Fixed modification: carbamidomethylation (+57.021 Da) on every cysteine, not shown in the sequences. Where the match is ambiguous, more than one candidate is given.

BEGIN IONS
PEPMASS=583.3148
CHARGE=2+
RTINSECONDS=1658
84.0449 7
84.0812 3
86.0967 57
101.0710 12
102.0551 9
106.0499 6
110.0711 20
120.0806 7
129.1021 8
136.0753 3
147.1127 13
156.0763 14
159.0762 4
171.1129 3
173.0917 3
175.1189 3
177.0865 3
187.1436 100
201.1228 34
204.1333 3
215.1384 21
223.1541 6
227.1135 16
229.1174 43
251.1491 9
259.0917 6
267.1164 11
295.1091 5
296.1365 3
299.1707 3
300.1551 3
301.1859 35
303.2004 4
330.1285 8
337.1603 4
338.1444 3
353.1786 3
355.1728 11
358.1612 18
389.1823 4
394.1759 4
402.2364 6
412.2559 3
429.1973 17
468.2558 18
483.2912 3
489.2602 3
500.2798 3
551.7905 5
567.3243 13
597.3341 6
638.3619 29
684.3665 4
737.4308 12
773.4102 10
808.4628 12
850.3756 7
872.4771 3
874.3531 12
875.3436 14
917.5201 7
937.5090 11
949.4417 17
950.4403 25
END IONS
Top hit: VEEAVAVLQAH
Confidence in the match: 0.99
Formula: C51H84N14O17; Monoisotopic mass: 1164.6139 Da; Source protein: Polyadenylate-binding protein (NEZAVI_LOCUS14044, A0A9P0HQM8); Protein positions: 643-653; Measured neutral mass: 1164.615 Da; Peptide ends: one end was not made by the enzyme; Stretches of unproven order: V1-E2
Marked peaks: 84.0449 is E-H2O immonium, 86.0967 is L/I immonium, 101.0710 is Q immonium, 102.0551 is E immonium, 110.0711 is H immonium, 156.0763 is y1+, 171.1129 is internal AV, 201.1228 is a2+, 227.1135 is y2+, 229.1174 is b2+, 259.0917 is internal EE, 300.1551 is internal EAV, 330.1285 is internal EEA, 337.1603 is y3-H2O+, 338.1444 is y3-NH3+, 355.1728 is y3+, 358.1612 is b3+, 412.2559 is internal AVLQ, 429.1973 is b4+, 468.2558 is y4+, 567.3243 is y5+, 638.3619 is y6+, 737.4308 is y7+, 808.4628 is y8+, 937.5090 is y9+

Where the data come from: Organism of origin: Nezara viridula. Enzyme: trypsin. Measurements were performed with Q Exactive Plus as the instrument.